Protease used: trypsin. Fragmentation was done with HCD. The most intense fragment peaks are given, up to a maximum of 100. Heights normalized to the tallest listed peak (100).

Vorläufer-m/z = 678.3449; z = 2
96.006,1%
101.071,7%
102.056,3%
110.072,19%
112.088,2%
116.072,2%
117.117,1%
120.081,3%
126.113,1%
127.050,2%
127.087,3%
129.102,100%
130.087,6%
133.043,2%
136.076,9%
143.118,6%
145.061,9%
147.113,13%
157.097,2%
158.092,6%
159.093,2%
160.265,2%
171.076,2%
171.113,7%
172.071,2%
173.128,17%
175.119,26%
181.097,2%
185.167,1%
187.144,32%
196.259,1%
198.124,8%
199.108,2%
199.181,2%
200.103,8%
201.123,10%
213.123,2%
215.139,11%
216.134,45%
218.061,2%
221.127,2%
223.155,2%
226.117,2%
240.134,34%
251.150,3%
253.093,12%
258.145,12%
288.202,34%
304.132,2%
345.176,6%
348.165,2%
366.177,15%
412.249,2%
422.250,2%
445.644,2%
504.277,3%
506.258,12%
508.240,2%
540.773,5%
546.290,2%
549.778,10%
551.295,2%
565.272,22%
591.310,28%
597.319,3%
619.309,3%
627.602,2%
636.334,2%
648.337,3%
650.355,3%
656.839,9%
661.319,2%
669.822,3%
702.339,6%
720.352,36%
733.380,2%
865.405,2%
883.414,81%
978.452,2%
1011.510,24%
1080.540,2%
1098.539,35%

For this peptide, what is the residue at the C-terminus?
Arginine, i.e. R.

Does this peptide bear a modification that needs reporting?
Yes, it has carbamylation on the N-terminus.

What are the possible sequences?
* [Carbamyl]-TLSKYESSEIR | 0.99

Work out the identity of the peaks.
imm. E = 102.056, imm. R-NH3 = 112.088, imm. Y = 136.076, b1 = 145.061, y1-NH3 = 158.092, internal LS-CO = 173.128, y1 = 175.119, internal SK-H2O = 198.124, internal LS = 201.123, internal SK = 216.134, b2-H2O = 240.134, b2 = 258.145, y2 = 288.202, b3 = 345.176, y4 = 504.277, y8²⁺ = 506.258, internal SKYE = 508.240, y9-H2O²⁺ = 540.773, y9²⁺ = 549.778, y5 = 591.310, b5-NH3 = 619.309, b5 = 636.334, y6-H2O = 702.339, y6 = 720.352, y7-H2O = 865.405, y7 = 883.414, y8 = 1011.510, y9-H2O = 1080.540, y9 = 1098.539

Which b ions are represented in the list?
b1, b2, b3 and b5.